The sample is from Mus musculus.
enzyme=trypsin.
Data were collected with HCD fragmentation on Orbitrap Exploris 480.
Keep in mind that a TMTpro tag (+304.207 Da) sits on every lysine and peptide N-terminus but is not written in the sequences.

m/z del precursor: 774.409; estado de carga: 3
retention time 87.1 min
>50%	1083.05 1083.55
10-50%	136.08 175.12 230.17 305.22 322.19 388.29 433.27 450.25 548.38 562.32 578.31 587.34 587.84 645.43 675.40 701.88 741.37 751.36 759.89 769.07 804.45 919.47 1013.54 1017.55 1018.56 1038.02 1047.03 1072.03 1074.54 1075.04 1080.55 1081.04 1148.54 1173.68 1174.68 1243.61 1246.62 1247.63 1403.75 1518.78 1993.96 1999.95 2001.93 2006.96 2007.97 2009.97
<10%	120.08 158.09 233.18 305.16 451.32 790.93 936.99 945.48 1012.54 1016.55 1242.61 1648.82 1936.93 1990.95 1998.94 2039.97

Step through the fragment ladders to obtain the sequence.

Neutral precursor mass: 2320.205 Da, from m/z 774.409 at charge 3+.

From a start of water plus a proton (19.018), the y ions read from the C-terminal end:
y1 175.12: +156.10 = R
y2 322.19: +147.07 = F
y3 450.25: +128.06 = Q
y4 578.31: +128.06 = Q
y5 741.37: +163.06 = Y
y6 1173.68: +432.31 = K(+304.21)
The gap from the last y ion to the whole peptide (MH+) is 1147.53, which corresponds to a gap, left open

Stepping through the b ions from the N-terminus, beginning from a proton (1.007):
b1 433.27: +432.26 = Q with the terminal +304.21
b2 562.32: +129.05 = E
b3 675.40: +113.08 = L/I
b4 804.45: +129.05 = E
b5 919.47: +115.02 = D
b7 1148.54: +229.07 = a gap consistent with D + N

What the steps support is QELED(229.07 Da)KYQQFR; they leave the rest open. Any L could be I.

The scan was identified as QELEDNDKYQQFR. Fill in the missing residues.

- ND: calculated 229.070, observed 229.07
Its calculated mass is 2320.194 Da, and the precursor gives 2320.205.

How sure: 99%
Explained peaks: {"b2": 562.32, "y1": 175.12, "b1": 433.27, "y6++ isotope": 587.84, "y8++": 701.88, "intact tag": 305.22, "y6++": 587.34, "b5": 919.47, "b7": 1148.54, "b3": 675.40, "y4": 578.31, "y5": 741.37, "y2": 322.19, "b4": 804.45, "y6 isotope": 1174.68, "y6": 1173.68, "y3": 450.25, "imm(Y)": 136.08, "y2-NH3": 305.16, "y1-NH3": 158.09, "imm(F)": 120.08, "b8++": 790.93}